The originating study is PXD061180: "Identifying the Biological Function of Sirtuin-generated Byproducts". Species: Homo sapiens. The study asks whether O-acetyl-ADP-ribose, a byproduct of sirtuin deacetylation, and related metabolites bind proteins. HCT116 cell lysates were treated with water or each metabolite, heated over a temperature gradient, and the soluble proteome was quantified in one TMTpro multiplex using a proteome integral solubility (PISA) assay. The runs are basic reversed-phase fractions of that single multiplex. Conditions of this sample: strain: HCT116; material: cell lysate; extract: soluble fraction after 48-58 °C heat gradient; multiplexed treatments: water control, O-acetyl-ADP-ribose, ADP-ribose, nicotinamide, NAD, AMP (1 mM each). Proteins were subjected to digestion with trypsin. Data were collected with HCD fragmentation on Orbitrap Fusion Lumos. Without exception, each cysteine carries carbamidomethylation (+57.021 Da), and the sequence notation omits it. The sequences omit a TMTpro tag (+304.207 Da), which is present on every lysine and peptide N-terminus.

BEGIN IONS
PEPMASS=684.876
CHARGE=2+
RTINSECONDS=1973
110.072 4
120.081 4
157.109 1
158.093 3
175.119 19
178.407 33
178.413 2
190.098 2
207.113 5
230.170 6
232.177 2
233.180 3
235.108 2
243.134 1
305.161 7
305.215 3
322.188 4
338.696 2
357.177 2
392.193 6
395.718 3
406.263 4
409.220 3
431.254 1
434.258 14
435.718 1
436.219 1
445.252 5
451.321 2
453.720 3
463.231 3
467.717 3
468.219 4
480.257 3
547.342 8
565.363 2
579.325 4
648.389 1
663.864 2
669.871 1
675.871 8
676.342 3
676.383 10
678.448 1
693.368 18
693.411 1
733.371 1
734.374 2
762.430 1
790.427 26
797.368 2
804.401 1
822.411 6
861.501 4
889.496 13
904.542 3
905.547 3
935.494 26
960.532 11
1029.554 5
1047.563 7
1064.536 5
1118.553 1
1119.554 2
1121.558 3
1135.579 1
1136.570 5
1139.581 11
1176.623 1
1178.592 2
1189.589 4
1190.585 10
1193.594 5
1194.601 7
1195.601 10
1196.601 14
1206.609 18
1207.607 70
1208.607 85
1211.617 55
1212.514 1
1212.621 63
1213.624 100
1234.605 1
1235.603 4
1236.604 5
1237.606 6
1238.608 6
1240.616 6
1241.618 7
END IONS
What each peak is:
b4 790.427
y8 935.494
y1 175.119
y6 693.368
b1 434.258
b5 889.496
b6 960.532
b3 676.383
p-H2O^2+ 675.871
b2 547.342
y2-NH3 305.161
b7 1047.563
y3-NH3 392.193
y7 822.411
b7-H2O 1029.554
y5 579.325
y2 322.188
a5 861.501
imm. F 120.081
a1 406.263
y3 409.220
y4 480.257
y1-NH3 158.093
y6-NH3 676.342
tag ion 305.215
y4-NH3 463.231
int. LEN 357.177
a3 648.389
b8-H2O 1176.623
a4 762.430
y1-H2O 157.109
y7-H2O 804.401
Sequence: ELENVASFR - firm, 99%
PTMs: only the fixed ones
Calculated mass: 1367.7370 Da
Share of listed intensity explained: 28%
Taxon: Homo sapiens
Measured neutral mass: 1367.737 Da